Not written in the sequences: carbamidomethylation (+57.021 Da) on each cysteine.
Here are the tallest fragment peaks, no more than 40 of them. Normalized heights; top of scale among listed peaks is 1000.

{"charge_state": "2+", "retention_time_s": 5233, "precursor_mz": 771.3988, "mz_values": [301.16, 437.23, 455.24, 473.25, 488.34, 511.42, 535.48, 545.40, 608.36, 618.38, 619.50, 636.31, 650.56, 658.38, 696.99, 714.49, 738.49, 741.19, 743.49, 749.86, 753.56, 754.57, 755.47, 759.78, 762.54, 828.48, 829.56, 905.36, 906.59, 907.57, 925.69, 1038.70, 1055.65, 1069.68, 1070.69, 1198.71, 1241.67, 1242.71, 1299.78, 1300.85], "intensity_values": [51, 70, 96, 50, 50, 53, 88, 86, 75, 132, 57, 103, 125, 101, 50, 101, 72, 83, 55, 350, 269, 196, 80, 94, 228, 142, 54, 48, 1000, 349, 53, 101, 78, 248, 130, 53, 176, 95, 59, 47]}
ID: EITEYPANLDQLK[Label:13C(6)15N(2)] (99%)
Chemical formula: C62[13C]6H108N14[15N]2O24 | Precursor error: -2.2 ppm | Intensity explained: 55% | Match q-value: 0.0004 | From protein: Adenylosuccinate synthetase (purA, P65884) | Protein positions: 352-364 | Taxon: Staphylococcus aureus | Precursor neutral mass: 1540.783 Da | Order not shown by the fragments: E1-I2, P6-A7, N8-L9, D10-K13
Explained peaks:
ion	m/z
y8	906.59
y8 iso1	907.57
y9	1069.68
prec-H2O++	762.54
b5-H2O	618.38
y9 iso1	1070.69
y11++	650.56
b5	636.31
b4-H2O	455.24
y9++	535.48
a5	608.36
y6	738.49
y11	1299.78
b5-H2O iso1	619.50
y4	511.42
y10	1198.71
b4	473.25
y11 iso1	1300.85

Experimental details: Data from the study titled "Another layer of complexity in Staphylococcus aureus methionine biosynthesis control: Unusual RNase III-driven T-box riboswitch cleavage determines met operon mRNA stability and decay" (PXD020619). The sample originates from Staphylococcus aureus subsp. aureus str. Newman. Cleavage enzyme: trypsin. The technique used to fragment the peptides was CID. Fragments were measured at unit resolution, so match them within 0.5 m/z.